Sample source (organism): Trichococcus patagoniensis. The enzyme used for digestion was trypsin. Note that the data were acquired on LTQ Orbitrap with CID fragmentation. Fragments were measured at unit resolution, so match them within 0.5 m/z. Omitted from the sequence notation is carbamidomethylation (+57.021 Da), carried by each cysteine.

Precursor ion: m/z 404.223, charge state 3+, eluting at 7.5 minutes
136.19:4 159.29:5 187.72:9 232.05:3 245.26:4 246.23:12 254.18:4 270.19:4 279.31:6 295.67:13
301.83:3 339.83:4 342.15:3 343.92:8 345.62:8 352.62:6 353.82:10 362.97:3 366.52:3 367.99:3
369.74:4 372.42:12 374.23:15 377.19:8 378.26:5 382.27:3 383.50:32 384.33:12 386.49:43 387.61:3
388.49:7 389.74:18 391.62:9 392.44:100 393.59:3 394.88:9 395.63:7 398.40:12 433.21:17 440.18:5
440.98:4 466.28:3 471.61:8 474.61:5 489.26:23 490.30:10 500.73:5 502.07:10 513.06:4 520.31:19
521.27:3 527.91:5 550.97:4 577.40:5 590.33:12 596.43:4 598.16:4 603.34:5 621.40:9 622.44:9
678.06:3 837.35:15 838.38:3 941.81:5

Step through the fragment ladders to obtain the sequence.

A neutral mass of 1209.647 Da follows from the precursor at m/z 404.223 with charge 3+.

We read the y series from the C-terminus, starting from water plus a proton (19.018):
y2 246.23: +227.21 = maybe A + R, or K/Q + V, or L/I + N; order not shown
y3 374.23: +128.00 = K/Q
y4 489.26: +115.03 = D
y5 590.33: +101.07 = T
The whole peptide (MH+) lies 620.32 above the last y ion, matching a stretch of undetermined residues

Reading the b ions from the N-terminus, with a proton (1.007) as the start:
b2 270.19: +269.18 = maybe L/I + R; order not shown
b3 433.21: +163.02 = Y
b4 520.31: +87.10 = S
b5 621.40: +101.09 = T
b7 837.35: +215.95 = maybe D + T, or E + S; order not shown
The last b ion falls 355.29 short of MH+ minus water, which corresponds to a stretch of undetermined residues

These singly charged ions give only part of the sequence: [269.18]YSTTD(K/Q)[227.21].

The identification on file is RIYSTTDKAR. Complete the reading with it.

269.18 Da is RI, whose residues add up to 269.185.
227.21 Da is AR, whose residues add up to 227.138.
Its calculated mass is 1209.647 Da, and the precursor gives 1209.647.

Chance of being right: 0.99
Fragment annotation:
y2	246.23
y3	374.23
y3++	187.72
y4	489.26
y5	590.33
y5++	295.67
y7++	389.74
y9++	527.91
b2	270.19
b3	433.21
b4	520.31
b5	621.40
b7	837.35
b5-H2O	603.34
p-H2O+++	398.40
y4 13C	490.30
b4 13C	521.27
b7 13C	838.38